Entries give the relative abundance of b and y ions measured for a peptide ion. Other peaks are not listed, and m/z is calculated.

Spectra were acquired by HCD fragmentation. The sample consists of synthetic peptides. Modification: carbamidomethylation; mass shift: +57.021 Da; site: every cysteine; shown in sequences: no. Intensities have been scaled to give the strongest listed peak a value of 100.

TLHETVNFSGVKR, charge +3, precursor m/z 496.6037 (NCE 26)
175.119   9 y1
201.645   1 y3^2
215.139   12 b2
230.156   7 y4^2
273.672   20 y5^2
291.648   2 b5^2
303.214   6 y2
341.182   2 b6^2
347.206   18 y6^2
352.198   27 b3
398.203   9 b7^2
402.282   5 y3
404.227   16 y7^2
453.761   6 y8^2
459.304   61 y4
471.738   6 b8^2
481.241   9 b4
504.285   20 y9^2
515.254   2 b9^2
546.336   72 y5
568.807   46 y10^2
582.288   16 b5
637.336   100 y11^2
681.357   14 b6
693.404   23 y6
693.878   2 y12^2
795.400   32 b7
807.447   15 y7
906.516   2 y8
942.468   6 b8
1007.563   4 y9
1086.521   1 b10
1136.606   1 y10

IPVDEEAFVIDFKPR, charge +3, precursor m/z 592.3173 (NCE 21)
211.144   27 b2
272.172   12 y2
274.171   18 y4^2
310.213   8 b3
331.685   7 y5^2
388.227   22 y6^2
400.267   5 y3
425.239   6 b4
437.761   6 y7^2
546.814   6 y9^2
547.335   18 y4
611.335   9 y10^2
662.362   32 y5
675.856   17 y11^2
733.370   66 y12^2
754.362   9 b7
775.446   22 y6
782.904   100 y13^2
831.430   82 y14^2
874.515   4 y7
901.430   19 b8
1000.499   16 b9
1228.610   5 b11

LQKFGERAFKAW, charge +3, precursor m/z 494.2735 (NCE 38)
205.097   100 y1
242.150   26 b2
276.134   43 y2
389.722   2 y6^2
404.229   14 y3
430.243   1 b7^2
454.243   21 y7^2
517.313   2 b4
551.298   4 y4
556.288   29 y9^2
620.335   23 y10^2
622.335   2 y5
638.862   2 b11^2
684.365   2 y11^2
778.436   10 y6
907.478   14 y7
964.500   54 y8
1077.584   1 b9
1111.568   42 y9

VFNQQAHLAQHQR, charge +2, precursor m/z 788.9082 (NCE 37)
175.119   44 y1
247.144   41 b2
303.178   38 y2
440.236   61 y3
445.241   22 y7^2
568.295   32 y4
569.294   19 b10^2
639.332   98 y5
665.840   23 y11^2
752.416   84 y6
889.475   100 y7
960.512   100 y8
1088.571   56 y9
1330.672   29 y11

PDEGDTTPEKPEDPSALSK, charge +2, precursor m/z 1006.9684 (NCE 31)
147.113   4 y1
213.087   10 b2
234.145   20 y2
342.130   16 b3
347.229   14 y3
399.151   5 b4
418.266   7 y4
505.298   3 y5
514.178   33 b5
602.351   100 y6
615.226   6 b6
649.335   3 y12^2
706.297   3 b13^2
716.273   20 b7
717.378   4 y7
750.383   4 y14^2
807.896   2 y15^2
833.858   5 b16^2
836.407   4 y16^2
846.420   1 y8
890.400   3 b17^2
900.929   11 y17^2
933.916   2 b18^2
942.369   5 b9
943.473   63 y9
958.442   4 y18^2
1070.464   14 b10
1296.559   3 b12
1297.663   40 y12
1398.711   6 y13
1411.586   31 b13
1499.759   4 y14
1666.708   2 b16
1671.807   2 y16
1779.792   2 b17

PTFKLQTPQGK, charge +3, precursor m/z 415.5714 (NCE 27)
147.113   15 y1
199.108   15 b2
204.134   13 y2
215.126   2 y4^2
294.181   4 b5^2
332.193   3 y3
346.176   2 b3
408.734   6 b7^2
429.246   42 y4
450.269   32 y8^2
457.261   3 b8^2
474.271   5 b4
521.290   4 b9^2
523.803   41 y9^2
530.293   27 y5
549.801   3 b10^2
574.327   100 y10^2
658.352   13 y6
771.436   31 y7
816.461   6 b7
899.531   12 y8

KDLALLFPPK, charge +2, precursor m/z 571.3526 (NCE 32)
147.113   4 y1
244.129   8 b2
244.166   26 y2
327.713   1 b6^2
341.218   100 y3
357.213   6 b3
401.247   1 b7^2
428.250   3 b4
449.773   1 b8^2
488.287   11 y4
507.305   1 y9^2
541.334   6 b5
601.371   4 y5
654.419   11 b6
714.455   8 y6
785.492   12 y7
801.487   23 b7
898.576   13 y8
995.592   1 b9
1013.603   18 y9

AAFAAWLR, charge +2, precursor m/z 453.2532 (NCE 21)
143.081   36 b2
175.119   8 y1
288.203   7 y2
290.150   45 b3
361.187   18 b4
382.216   100 y6^2
417.735   5 y7^2
432.224   8 b5
474.282   37 y3
545.319   96 y4
616.357   91 y5
618.303   2 b6
763.425   80 y6
834.462   5 y7

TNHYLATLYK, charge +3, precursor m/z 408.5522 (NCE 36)
147.113   65 y1
212.134   1 y3^2
216.098   2 b2
258.614   1 b4^2
310.176   100 y2
353.157   84 b3
423.260   19 y3
504.779   1 y8^2
516.220   23 b4
524.308   16 y4
595.345   10 y5
629.304   6 b5
700.341   3 b6
708.429   2 y6
871.492   1 y7